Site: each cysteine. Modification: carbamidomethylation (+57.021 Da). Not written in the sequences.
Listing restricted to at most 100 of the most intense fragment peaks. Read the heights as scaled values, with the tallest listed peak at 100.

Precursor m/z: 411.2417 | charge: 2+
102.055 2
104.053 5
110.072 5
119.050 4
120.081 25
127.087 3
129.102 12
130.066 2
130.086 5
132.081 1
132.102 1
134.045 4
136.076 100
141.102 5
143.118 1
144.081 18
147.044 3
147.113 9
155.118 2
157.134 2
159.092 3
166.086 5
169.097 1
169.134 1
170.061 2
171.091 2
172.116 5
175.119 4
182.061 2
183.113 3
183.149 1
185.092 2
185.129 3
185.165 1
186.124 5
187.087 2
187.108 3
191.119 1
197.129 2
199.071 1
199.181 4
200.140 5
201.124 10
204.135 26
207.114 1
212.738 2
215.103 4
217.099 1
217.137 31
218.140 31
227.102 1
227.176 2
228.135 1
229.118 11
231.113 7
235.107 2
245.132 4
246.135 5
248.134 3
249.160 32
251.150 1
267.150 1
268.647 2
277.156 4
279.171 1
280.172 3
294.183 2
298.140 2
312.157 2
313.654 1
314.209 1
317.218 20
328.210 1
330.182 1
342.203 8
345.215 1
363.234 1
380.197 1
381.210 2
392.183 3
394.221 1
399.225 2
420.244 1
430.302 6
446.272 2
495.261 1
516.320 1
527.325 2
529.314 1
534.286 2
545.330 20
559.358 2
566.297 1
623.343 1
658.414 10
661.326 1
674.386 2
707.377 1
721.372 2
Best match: YLDILGK
Probability: 0.99
Molecular formula: C39H64N8O11
Monoisotopic mass: 820.4695 Da
Precursor mass error: -0.7 ppm
Share of listed intensity explained: 52%
Cleavages seen: 6 of 6
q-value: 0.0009
Organism: Saccharomyces cerevisiae
Measured neutral mass: 820.469 Da
Stretches of unproven order: none
Peak identities: 147.113: y(1)+ | 204.135: y(2)+ | 317.218: y(3)+ | 430.302: y(4)+ | 545.330: y(5)+ | 658.414: y(6)+ | 277.156: b(2)+ | 392.183: b(3)+ | 129.102: y(1)-H2O+ | 130.086: y(1)-NH3+ | 186.124: y(2)-H2O+ | 187.108: y(2)-NH3+ | 527.325: y(5)-H2O+ | 249.160: a(2)+ | 199.181: int. IL-CO | 201.124: int. LD-CO | 227.176: int. IL | 229.118: int. LD | 342.203: int. LDI | 399.225: int. DILG | 136.076: immonium Y

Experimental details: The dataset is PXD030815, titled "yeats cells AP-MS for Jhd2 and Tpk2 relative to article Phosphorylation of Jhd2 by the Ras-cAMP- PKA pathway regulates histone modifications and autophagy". The sample was prepared from Saccharomyces cerevisiae. Recorded for this sample: material: affinity-purified protein complexes from cell lysate; medium: YPD rich medium; time: grown to OD600 1.0; extract: anti-FLAG or IgG bead affinity purification, on-bead trypsin digest. Peptides were produced with trypsin as the protease. Setup: Q Exactive HF, HCD.